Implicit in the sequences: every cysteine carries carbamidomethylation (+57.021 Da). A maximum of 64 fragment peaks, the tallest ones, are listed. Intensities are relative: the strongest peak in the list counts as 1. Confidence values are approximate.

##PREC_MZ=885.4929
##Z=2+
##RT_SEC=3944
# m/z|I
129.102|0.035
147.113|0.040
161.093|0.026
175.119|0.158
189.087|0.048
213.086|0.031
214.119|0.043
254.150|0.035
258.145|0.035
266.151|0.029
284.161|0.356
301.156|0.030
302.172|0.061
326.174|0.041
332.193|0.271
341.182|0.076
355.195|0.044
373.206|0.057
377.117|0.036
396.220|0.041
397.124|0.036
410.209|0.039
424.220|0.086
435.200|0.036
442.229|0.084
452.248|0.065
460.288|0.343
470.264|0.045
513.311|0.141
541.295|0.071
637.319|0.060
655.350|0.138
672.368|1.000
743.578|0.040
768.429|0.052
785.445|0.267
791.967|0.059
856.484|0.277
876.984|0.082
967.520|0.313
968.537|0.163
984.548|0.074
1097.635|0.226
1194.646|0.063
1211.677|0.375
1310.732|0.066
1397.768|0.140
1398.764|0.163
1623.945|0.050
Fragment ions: 147.113 is y1 +K; 332.193 is y3 +GQ; 460.288 is y4 +K; 672.368 is y6 +PD; 785.445 is y7 +L; 856.484 is y8 +A; 984.548 is y9 +Q; 1097.635 is y10 +I; 1211.677 is y11 +N; 1310.732 is y12 +V; 1397.768 is y13 +S; 189.087 is b2 +ST; 302.172 is b3 +L; 373.206 is b4 +A; 129.102 is y1-H2O; 258.145 is y2-NH3; 1194.646 is y11-NH3; 284.161 is b3-H2O; 355.195 is b4-H2O; 442.229 is b5-H2O; 541.295 is b6-H2O; 655.350 is b7-H2O; 768.429 is b8-H2O; 967.520 is b10-H2O; 161.093 is a2; 876.984 is p-NH3++; 213.086 is int. PD; 214.119 is int. VN; 341.182 is int. PDK; 1398.764 is y13 M+1
Best candidate: STLASVNIQALPDKGQK (prob. 0.99)
Calculated mass: 1768.9683 Da
Mass error: +1.7 ppm
Share of listed intensity explained: 80%
Bonds covered: 13 of 16
Protein: Transcription termination factor 2 (TTF2, Q9UNY4)
Location: 426-442
Order not shown by the fragments: S1-T2, P12-D13, G15-Q16

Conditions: Sample species: Homo sapiens. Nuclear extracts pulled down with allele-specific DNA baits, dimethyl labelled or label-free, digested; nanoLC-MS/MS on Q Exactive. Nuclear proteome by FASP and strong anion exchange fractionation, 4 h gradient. Proteins were proteolysed with trypsin. The peptide ions were fragmented by HCD.